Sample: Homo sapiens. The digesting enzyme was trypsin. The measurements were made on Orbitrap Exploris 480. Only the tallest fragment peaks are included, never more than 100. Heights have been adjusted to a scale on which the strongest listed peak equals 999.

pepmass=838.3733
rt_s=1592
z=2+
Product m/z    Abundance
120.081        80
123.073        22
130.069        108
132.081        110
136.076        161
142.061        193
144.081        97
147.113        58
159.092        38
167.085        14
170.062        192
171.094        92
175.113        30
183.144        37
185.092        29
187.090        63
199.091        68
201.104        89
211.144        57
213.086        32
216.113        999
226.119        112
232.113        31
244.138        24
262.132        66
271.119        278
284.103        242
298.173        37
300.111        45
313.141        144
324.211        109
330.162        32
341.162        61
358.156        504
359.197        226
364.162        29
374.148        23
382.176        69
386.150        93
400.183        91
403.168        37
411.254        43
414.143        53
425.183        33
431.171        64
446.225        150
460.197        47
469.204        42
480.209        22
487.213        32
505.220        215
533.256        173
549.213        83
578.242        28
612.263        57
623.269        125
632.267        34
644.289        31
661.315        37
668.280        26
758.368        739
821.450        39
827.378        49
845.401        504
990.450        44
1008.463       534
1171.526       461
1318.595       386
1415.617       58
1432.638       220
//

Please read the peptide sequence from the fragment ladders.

The precursor appears at m/z 838.3733 with charge 2+; its neutral mass is 1674.732 Da.

The y ions, taken from the C-terminus, build up from water plus a proton (19.018):
y1 147.113: +128.095 = K
y? 446.225: +299.112 = a stretch of undetermined residues
y? 533.256: +87.031 = S
y? 661.315: +128.059 = Q
y? 758.368: +97.053 = P
y? 845.401: +87.033 = S
y? 1008.463: +163.062 = Y
y? 1171.526: +163.063 = Y
y? 1318.595: +147.069 = F
y? 1432.638: +114.043 = N
Interval from the last y ion to the full peptide (MH+): 243.10 = W with the terminal +57.02

With a proton (1.007) as the starting point, the b ladder from the N-terminus reads:
b? 505.220: +504.213 = a stretch of undetermined residues
b? 668.280: +163.060 = Y

Sequence with mass gaps: [Carbamidomethyl]-WNFYYSPQS<299.112>K.

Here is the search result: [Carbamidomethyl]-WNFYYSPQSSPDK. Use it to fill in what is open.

299.112: SPD, 299.112 by calculation
The peptide's calculated mass is 1674.731 Da.

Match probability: 90%
Fragment annotation: 147.113 [y1], 446.225 [y4], 533.256 [y5], 661.315 [y6], 758.368 [y7], 845.401 [y8], 1008.463 [y9], 1171.526 [y10], 1318.595 [y11], 1432.638 [y12], 505.220 [b3], 668.280 [b4], 644.289 [y6-NH3], 990.450 [y9-H2O], 1415.617 [y12-NH3], 487.213 [b3-H2O], 216.113 [a1], 185.092 [int SP], 213.086 [int PD], 226.119 [int PQ], 400.183 [int SPQS], 425.183 [int NFY], 612.263 [int PQSSPD], 120.081 [immonium F], 136.076 [immonium Y], 159.092 [immonium W]